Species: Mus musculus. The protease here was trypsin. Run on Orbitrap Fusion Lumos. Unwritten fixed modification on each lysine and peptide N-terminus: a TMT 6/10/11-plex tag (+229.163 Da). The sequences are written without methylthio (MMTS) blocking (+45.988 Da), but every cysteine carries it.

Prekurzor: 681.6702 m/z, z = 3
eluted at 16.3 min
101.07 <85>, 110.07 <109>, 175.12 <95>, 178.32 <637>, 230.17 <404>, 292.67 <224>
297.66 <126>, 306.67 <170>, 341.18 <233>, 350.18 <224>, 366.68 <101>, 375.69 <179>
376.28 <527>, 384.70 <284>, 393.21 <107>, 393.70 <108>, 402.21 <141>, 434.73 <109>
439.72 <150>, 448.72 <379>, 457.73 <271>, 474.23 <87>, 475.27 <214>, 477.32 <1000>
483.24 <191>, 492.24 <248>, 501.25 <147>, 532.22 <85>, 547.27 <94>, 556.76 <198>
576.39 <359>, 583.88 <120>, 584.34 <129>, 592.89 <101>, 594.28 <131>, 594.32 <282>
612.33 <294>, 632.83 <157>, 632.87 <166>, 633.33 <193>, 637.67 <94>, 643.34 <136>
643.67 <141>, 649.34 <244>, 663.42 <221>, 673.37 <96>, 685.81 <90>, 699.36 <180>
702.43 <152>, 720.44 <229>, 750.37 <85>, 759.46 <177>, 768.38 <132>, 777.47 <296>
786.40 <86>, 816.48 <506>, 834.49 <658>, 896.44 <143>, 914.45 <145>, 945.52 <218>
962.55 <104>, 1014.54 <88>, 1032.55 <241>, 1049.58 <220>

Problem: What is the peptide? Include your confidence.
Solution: ASSHSSQS(ph)QGGGSVTK (confidence 0.95)

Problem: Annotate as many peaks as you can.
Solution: 376.28 [y1] | 477.32 [y2] | 576.39 [y3] | 663.42 [y4] | 720.44 [y5] | 777.47 [y6] | 834.49 [y7] | 962.55 [y8] | 475.27 [b3] | 612.33 [b4] | 306.67 [b4²⁺] | 699.36 [b5] | 350.18 [b5²⁺] | 786.40 [b6] | 393.70 [b6²⁺] | 914.45 [b7] | 457.73 [b7²⁺] | 702.43 [y5-H2O] | 759.46 [y6-H2O] | 816.48 [y7-H2O] | 945.52 [y8-NH3] | 556.76 [y9-NH3²⁺] | 594.32 [b4-H2O] | 297.66 [b4-H2O²⁺] | 341.18 [b5-H2O²⁺] | 768.38 [b6-H2O] | 384.70 [b6-H2O²⁺] | 896.44 [b7-H2O] | 448.72 [b7-H2O²⁺] | 492.24 [b8-H3PO4²⁺] | 532.22 [b8-H2O²⁺] | 584.34 [a4] | 101.07 [imm. Q] | 110.07 [imm. H] | 230.17 [intact tag]

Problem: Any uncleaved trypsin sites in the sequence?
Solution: Count: 0.

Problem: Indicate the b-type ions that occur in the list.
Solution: b3, b4, b5, b6 and b7.

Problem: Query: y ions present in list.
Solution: y1, y2, y3, y4, y5, y6, y7 and y8.

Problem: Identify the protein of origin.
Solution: Prelamin-A/C (Lmna, P48678), residues 402 to 417.